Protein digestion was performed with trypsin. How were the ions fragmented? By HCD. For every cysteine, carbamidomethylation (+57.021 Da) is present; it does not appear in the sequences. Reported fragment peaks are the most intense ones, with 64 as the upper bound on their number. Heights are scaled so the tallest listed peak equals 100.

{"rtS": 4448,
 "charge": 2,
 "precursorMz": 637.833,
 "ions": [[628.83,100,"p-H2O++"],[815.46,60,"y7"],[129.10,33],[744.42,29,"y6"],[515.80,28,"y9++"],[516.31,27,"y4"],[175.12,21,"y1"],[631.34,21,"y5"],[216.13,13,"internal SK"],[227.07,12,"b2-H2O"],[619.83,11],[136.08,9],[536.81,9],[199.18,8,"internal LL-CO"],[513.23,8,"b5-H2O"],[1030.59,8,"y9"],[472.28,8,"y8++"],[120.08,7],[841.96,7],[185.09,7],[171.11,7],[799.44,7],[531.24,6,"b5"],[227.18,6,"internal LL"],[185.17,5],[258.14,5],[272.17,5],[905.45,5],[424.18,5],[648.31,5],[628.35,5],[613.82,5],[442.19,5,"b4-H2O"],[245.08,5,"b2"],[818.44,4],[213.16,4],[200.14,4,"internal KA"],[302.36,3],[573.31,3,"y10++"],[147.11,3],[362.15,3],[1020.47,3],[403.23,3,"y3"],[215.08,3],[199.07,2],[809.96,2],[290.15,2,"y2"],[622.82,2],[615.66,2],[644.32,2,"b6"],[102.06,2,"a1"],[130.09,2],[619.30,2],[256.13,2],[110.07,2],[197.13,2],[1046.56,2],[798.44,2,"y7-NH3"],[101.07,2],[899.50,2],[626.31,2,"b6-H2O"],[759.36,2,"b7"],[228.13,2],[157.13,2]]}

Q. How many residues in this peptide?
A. Residue count: 11.

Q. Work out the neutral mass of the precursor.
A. 1273.651 Da, where the mass equals 2 times (m/z − 1.00728).

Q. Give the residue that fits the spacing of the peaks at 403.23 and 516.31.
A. Gap 113.08: leucine or isoleucine (L/I), residue mass 113.08.

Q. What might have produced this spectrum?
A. [Acetyl]-SDSKALDLLDR (prob. 0.99)

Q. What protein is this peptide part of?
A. Mitogen-activated protein kinase 3 (MAPK3, P27361), residues 299 to 309.

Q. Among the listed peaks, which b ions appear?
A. b2, b5, b6 and b7.